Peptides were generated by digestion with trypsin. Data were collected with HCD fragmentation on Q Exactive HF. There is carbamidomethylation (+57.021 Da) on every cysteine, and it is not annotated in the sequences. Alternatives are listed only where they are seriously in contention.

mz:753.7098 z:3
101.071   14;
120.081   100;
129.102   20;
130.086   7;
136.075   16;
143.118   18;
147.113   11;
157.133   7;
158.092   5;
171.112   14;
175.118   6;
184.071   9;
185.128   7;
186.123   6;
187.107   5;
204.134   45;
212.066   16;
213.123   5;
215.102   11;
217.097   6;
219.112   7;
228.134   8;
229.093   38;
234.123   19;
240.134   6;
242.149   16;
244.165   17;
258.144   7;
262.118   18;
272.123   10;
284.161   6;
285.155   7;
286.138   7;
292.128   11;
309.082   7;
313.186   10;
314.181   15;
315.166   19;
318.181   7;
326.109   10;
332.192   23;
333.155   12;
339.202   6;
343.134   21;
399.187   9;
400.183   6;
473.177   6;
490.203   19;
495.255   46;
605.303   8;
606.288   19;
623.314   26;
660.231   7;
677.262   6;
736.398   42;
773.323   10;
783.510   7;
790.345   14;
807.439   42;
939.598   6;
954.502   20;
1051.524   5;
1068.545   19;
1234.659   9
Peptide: NNNFFGLVDGLNFALQYQGK [99%]
Matched intensity: 86%; Cleavages seen: 12 of 19; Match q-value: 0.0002; Order taken from the database: F5-L11
Matched peaks: 147.113 y1, 204.134 y2, 332.192 y3, 495.255 y4, 623.314 y5, 736.398 y6, 807.439 y7, 954.502 y8, 1068.545 y9, 229.093 b2, 343.134 b3, 490.203 b4, 129.102 y1-H2O, 130.086 y1-NH3, 186.123 y2-H2O, 187.107 y2-NH3, 314.181 y3-H2O, 315.166 y3-NH3, 606.288 y5-NH3, 1051.524 y9-NH3, 212.066 b2-NH3, 326.109 b3-NH3, 473.177 b4-NH3, 677.262 b6-NH3, 790.345 b7-NH3, 143.118 int(GL-CO), 157.133 int(AL-CO), 171.112 int(GL), 185.128 int(AL), 215.102 int(VD), 219.112 int(FA), 228.134 int(LN), 234.123 int(NF-CO), 242.149 int(LQ), 262.118 int(NF), 272.123 int(VDG), 285.155 int(GLN), 286.138 int(DGL), 292.128 int(QY), 313.186 int(ALQ), 318.181 int(FGL), 333.155 int(NFA), 400.183 int(DGLN), 101.071 Imm-Q, 120.081 Imm-F, 136.075 Imm-Y